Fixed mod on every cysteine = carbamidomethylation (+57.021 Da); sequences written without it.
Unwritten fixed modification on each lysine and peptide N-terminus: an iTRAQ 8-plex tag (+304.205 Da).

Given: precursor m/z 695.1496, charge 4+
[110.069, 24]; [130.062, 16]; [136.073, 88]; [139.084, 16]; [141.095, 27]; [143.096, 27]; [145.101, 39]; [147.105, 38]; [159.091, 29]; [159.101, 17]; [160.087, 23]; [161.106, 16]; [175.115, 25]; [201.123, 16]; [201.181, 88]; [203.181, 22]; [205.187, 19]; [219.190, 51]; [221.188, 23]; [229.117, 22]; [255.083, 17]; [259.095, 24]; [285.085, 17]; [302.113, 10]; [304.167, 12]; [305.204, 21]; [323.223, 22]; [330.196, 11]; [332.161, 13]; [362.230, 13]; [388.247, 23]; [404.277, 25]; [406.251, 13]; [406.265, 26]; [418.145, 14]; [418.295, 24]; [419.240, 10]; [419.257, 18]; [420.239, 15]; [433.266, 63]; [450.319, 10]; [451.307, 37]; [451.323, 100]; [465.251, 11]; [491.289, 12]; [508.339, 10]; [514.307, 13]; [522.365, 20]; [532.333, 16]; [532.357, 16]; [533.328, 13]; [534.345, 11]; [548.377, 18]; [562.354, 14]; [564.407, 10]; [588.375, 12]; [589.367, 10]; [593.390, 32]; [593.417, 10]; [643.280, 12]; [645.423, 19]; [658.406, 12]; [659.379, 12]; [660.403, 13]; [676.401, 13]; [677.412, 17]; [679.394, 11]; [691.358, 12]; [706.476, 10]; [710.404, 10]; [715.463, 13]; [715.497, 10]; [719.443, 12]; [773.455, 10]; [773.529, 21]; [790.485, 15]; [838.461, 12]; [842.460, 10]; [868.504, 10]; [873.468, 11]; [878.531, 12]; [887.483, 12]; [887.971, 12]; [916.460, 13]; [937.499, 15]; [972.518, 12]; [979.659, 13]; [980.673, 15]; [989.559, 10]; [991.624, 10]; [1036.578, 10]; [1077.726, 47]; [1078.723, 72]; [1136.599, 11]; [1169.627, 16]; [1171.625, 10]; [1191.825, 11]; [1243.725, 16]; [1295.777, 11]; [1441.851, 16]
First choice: TPLVYLN[Deamidated]HVVDGCVAQIAAK
ID confidence: highly likely
Modifications: deamidation on N7; Formula: C111[13C]14H205N31[15N]2O35S; Precursor error: +10.3 ppm; Matched intensity: 20%; Bonds covered: 12 of 19; Neutral mass: 2776.569 Da; Residues whose order the peaks leave open: P2-V4, N7-H8, D11-C13, V14-A15
Fragment matches:
| m/z | ion |
|---|---|
| 110.07 | H immonium |
| 136.07 | Y immonium |
| 406.27 | b1 |
| 451.32 | y1 |
| 522.37 | y2 |
| 593.39 | y3 |
| 706.48 | y4 |
| 715.46 | b4 |
| 878.53 | b5 |
| 887.48 | b13^2 |
| 972.52 | b15^2 |
| 991.62 | b6 |
| 1243.73 | b8 |
| 1441.85 | b10 |

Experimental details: Sample origin: Arachis hypogaea. The sample: run type: fraction series; material: shell; extract: high-pH reversed-phase peptide fraction; itraq channels: mixed treatment conditions. Protease used: trypsin. Run on TripleTOF 5600.